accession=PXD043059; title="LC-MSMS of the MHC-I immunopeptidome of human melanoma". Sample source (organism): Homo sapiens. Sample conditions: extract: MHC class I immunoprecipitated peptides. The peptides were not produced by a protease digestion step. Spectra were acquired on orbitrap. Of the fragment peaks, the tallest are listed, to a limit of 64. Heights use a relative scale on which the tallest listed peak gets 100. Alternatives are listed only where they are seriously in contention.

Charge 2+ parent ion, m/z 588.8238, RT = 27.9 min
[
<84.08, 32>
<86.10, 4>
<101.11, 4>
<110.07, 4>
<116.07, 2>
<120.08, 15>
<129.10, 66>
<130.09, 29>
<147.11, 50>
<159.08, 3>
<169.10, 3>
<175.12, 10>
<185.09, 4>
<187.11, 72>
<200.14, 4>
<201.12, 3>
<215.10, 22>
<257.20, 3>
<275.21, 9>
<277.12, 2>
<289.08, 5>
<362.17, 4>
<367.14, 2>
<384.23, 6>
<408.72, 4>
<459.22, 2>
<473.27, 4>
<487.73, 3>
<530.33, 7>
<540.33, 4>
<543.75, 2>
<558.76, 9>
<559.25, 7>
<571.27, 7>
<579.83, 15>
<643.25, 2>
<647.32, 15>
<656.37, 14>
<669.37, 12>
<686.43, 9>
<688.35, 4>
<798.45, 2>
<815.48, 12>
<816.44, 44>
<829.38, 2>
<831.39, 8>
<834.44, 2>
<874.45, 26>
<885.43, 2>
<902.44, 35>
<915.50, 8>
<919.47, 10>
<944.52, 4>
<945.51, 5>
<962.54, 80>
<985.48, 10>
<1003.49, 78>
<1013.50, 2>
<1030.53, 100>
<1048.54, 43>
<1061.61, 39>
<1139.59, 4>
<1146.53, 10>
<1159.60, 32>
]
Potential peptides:
- DVFERPSAKK | 0.99
Source protein: Microfibrillar-associated protein 1 (MFAP1, P55081)
Taxon: Homo sapiens
Neutral mass: 1175.633 Da
Fragment annotation:
- y1, 147.11
- y2, 275.21
- y5, 530.33
- y6, 686.43
- y7, 815.48
- y8, 962.54
- y9, 1061.61
- b2, 215.10
- b3, 362.17
- b5, 647.32
- b7, 831.39
- b8, 902.44
- b9, 1030.53
- y1-18, 129.10
- y1-17, 130.09
- y2-18, 257.20
- y7-17, 798.45
- y8-18, 944.52
- y8-17, 945.51
- y8-17(2+), 473.27
- b9-17, 1013.50
- a2, 187.11
- a8, 874.45
- prec-18(2+), 579.83
- int(SA), 159.08
- int(PS), 185.09
- int(AK), 200.14
- int(FE), 277.12
- int(PSAK), 384.23
- K-17 immonium, 84.08
- K immonium, 101.11
- F immonium, 120.08